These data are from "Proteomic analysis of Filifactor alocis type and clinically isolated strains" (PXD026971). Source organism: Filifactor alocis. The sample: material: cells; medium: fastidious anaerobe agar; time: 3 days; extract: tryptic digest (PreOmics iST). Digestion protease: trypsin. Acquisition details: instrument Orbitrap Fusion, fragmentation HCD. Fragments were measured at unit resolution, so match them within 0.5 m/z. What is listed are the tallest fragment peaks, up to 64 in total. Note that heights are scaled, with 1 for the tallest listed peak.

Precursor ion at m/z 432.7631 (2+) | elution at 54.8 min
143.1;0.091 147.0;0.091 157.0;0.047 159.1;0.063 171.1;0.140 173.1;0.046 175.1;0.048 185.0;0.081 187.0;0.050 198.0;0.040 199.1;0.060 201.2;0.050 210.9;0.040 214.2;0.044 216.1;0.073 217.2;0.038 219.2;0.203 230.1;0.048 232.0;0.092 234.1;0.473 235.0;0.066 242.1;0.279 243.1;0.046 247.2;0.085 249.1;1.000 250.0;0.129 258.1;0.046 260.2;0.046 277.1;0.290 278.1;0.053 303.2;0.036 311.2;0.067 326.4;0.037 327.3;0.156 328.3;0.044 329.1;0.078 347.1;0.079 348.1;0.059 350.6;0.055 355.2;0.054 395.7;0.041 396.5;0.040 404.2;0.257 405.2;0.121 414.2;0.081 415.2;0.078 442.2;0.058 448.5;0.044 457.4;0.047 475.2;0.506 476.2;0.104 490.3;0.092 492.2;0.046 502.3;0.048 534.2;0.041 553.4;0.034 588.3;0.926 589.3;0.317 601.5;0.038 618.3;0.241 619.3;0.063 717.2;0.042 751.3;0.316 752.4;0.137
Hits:
  LYLAGISK (very high, 99%)
Formula: C41H69N9O11; Error: -0.0 ppm; Measured neutral mass: 863.512 Da
Peak annotations:
* 147.0 = y(1) +K
* 234.1 = y(2) +S
* 404.2 = y(4) +GI
* 475.2 = y(5) +A
* 588.3 = y(6) +L
* 751.3 = y(7) +Y
* 277.1 = b(2) +LY
* 216.1 = y(2)-H2O
* 249.1 = a(2)
* 476.2 = y(5) isotope
* 589.3 = y(6) isotope
* 752.4 = y(7) isotope